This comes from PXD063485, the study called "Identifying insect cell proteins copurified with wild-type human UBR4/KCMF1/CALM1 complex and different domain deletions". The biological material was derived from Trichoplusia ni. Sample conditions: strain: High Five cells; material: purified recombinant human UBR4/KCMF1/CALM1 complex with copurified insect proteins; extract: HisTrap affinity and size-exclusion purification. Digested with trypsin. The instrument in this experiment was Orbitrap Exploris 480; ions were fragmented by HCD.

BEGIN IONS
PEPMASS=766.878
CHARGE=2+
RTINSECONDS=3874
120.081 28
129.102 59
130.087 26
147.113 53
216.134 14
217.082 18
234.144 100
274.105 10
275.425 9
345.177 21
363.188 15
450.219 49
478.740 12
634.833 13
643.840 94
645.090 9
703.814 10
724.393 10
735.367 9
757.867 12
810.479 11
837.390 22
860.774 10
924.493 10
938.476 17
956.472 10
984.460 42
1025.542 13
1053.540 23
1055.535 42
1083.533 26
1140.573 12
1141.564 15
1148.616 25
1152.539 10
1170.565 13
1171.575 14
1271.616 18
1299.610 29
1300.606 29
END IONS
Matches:
1. MDLRGTYFVSESK - almost certain
Modified residues: none | Elemental formula: C67H105N17O22S | Theoretical neutral mass: 1531.7341 Da | Matched intensity: 78% | Bonds covered: 7 of 12 | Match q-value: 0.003 | Protein: Kinesin-like protein KIF20B isoform X1 (LOC113499871, A0A7E5W7P1) | Residues: 773-785 | Taxon: Trichoplusia ni | Residues the ladder does not order: M1-D2, L3-Y7
Annotation: F immonium = 120.081, y1-H2O = 129.102, y1-NH3 = 130.087, y1 = 147.113, y2-H2O = 216.134, int(SE) = 217.082, y2 = 234.144, y3-H2O = 345.177, y3 = 363.188, y4 = 450.219, y11-H2O²⁺ = 634.833, y11²⁺ = 643.840, p-H2O²⁺ = 757.867, b7 = 837.390, b8 = 984.460, a9 = 1055.535, b9 = 1083.533, b10-H2O = 1152.539, b10 = 1170.565, b10 13C = 1171.575, a11 = 1271.616, b11 = 1299.610, b11 13C = 1300.606